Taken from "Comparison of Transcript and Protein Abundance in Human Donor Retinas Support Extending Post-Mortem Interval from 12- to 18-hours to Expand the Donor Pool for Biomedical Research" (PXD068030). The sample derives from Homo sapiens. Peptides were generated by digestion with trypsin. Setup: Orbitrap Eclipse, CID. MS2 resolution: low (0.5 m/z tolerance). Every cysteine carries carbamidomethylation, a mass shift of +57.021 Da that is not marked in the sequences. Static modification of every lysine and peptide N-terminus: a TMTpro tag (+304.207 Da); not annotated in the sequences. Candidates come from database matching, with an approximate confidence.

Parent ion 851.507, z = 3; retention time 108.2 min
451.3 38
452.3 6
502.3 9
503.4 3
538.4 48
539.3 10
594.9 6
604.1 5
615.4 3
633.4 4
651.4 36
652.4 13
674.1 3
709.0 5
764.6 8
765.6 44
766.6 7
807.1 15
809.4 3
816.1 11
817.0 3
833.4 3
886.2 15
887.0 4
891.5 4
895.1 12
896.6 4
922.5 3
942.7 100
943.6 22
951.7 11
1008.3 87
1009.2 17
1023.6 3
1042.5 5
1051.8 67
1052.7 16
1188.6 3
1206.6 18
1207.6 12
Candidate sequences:
#1 DVTATVDSLPLITASILSK	probable, 90%
Molecular formula: C102[13C]14H200N22[15N]4O36
Taxon: Homo sapiens
Peak assignments: 451.3: y1, 452.3: y1 isotope, 502.3: b2-NH3, 503.4: b2-NH3 isotope, 538.4: y2, 539.3: y2 isotope, 594.9: b9-H2O²⁺, 604.1: b9²⁺, 633.4: y3-H2O, 651.4: y3, 674.1: y10²⁺, 709.0: b11²⁺, 764.6: y4, 765.6: b12²⁺, 807.1: b13-H2O²⁺, 816.1: b13²⁺, 886.2: b15-H2O²⁺, 891.5: b6, 895.1: b15²⁺, 942.7: b16-H2O²⁺, 951.7: b16²⁺, 1008.3: b17²⁺, 1023.6: y7, 1051.8: b18²⁺, 1188.6: b9-H2O, 1206.6: b9, 1207.6: b9 isotope